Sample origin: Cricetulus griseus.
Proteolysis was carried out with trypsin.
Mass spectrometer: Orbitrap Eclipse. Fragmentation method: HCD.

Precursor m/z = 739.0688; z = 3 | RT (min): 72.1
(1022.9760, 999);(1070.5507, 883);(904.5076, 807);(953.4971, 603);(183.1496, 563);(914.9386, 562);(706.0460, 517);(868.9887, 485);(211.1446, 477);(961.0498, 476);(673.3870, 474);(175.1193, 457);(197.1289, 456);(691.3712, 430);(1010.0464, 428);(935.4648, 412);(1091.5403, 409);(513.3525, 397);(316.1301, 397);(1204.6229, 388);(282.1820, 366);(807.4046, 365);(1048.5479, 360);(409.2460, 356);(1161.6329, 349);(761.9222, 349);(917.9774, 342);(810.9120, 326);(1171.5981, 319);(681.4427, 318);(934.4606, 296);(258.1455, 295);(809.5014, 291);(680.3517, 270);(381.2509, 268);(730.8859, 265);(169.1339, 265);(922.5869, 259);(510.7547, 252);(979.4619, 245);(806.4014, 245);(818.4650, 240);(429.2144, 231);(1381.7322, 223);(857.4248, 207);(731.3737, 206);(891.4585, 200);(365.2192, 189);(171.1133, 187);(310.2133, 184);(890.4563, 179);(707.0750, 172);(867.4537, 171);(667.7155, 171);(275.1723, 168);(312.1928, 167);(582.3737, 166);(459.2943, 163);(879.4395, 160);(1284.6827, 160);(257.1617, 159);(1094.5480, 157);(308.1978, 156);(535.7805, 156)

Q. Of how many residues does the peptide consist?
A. The peptide has 19 residues.

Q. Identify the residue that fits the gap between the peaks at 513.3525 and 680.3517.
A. A difference of 166.9992 is observed; it matches serine (S) with phosphorylation, residue mass 166.9984.

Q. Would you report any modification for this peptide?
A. Yes, this peptide carries phosphorylation on S15.

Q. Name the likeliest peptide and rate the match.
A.
#1 VPLATITDQQQLQVS[Phospho]PLKR, very strong, 99%

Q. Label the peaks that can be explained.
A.
y16-H3PO4²⁺ 904.5076
y16²⁺ 953.4971
y18³⁺ 706.0460
y15-H3PO4²⁺ 868.9887
y17-H3PO4²⁺ 961.0498
y1 175.1193
b2 197.1289
y17²⁺ 1010.0464
y4 513.3525
internal PLA 282.1820
y13-H3PO4²⁺ 761.9222
y15²⁺ 917.9774
y13²⁺ 810.9120
y6-H3PO4 681.4427
y7-H3PO4 809.5014
y5 680.3517
b4 381.2509
a2 169.1339
y8-H3PO4 922.5869
y14-H3PO4²⁺ 818.4650
y7-NH3 isotope 891.4585
b3 310.2133
y7-NH3 890.4563
y14²⁺ 867.4537
y5-H3PO4 582.3737